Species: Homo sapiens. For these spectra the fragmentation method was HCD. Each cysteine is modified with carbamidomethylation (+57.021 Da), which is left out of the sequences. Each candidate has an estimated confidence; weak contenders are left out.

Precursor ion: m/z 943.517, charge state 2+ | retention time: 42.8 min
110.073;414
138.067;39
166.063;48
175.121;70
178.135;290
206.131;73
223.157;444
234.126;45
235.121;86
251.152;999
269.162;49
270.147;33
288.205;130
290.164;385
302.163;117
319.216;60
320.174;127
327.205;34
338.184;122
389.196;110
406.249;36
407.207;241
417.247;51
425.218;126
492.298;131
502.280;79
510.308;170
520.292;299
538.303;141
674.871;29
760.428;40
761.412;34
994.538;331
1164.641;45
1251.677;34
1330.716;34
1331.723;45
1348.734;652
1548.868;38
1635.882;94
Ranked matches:
1. HLSSIPSGLPHTLEELR	confident
Matched intensity: 75%; From protein: Leucine-rich repeat transmembrane protein FLRT1 (FLRT1, Q9NZU1); Species: Homo sapiens; Observed mass: 1885.019 Da
Annotated peaks: 251.152 b2+ | 1348.734 y12+ | 223.157 a2+ | 110.073 imm(H) | 994.538 y8+ | 520.292 b5-H2O+ | 407.207 b4-H2O+ | 510.308 a5+ | 538.303 b5+ | 288.205 y2+ | 320.174 b3-H2O+ | 425.218 b4+ | 338.184 b3+ | 1635.882 y15+ | 235.121 PH internal | 175.121 y1+ | 417.247 y3+ | 1331.723 y12-H2O+ 13C | 1164.641 y10+ | 760.428 y6+ | 1251.677 y11+ | 1330.716 y12-H2O+ | 674.871 y12++